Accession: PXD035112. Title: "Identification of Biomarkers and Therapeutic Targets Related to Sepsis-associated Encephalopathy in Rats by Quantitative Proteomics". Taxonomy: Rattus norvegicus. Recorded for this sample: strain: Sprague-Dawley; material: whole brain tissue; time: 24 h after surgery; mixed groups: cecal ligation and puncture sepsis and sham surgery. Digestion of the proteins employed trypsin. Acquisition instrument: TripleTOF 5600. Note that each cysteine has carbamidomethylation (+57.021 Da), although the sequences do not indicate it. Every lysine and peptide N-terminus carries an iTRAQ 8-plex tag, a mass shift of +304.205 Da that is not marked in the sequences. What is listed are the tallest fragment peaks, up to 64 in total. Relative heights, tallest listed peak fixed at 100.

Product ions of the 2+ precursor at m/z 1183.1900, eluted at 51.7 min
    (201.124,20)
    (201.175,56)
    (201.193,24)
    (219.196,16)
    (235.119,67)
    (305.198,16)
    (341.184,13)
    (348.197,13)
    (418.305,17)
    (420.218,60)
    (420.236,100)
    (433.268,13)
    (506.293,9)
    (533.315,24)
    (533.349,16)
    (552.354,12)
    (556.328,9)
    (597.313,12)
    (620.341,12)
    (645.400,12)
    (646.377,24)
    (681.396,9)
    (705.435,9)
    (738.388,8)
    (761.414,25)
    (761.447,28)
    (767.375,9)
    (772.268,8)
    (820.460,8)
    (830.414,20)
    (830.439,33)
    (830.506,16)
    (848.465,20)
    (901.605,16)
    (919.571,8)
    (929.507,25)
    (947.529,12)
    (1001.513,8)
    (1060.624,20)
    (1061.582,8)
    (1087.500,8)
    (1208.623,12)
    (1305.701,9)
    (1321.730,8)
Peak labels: 420.236 (b1) | 533.315 (b2) | 552.354 (y2) | 681.396 (y3) | 761.447 (b4) | 820.460 (a5) | 830.439 (b5-H2O) | 848.465 (b5) | 929.507 (b6-H2O) | 947.529 (b6) | 1060.624 (b7) | 1305.701 (y8)
Peptide: DLLDSVLPHLYNETK (confident, 99%)
Modifications: only the fixed ones
Elemental formula: C93[13C]14H173N25[15N]2O32
Calculated mass: 2364.3150 Da
Mass error: +21.3 ppm
Intensity explained: 34%
Bonds covered: 8 of 14
Protein's organism: Rattus norvegicus
Measured neutral mass: 2364.365 Da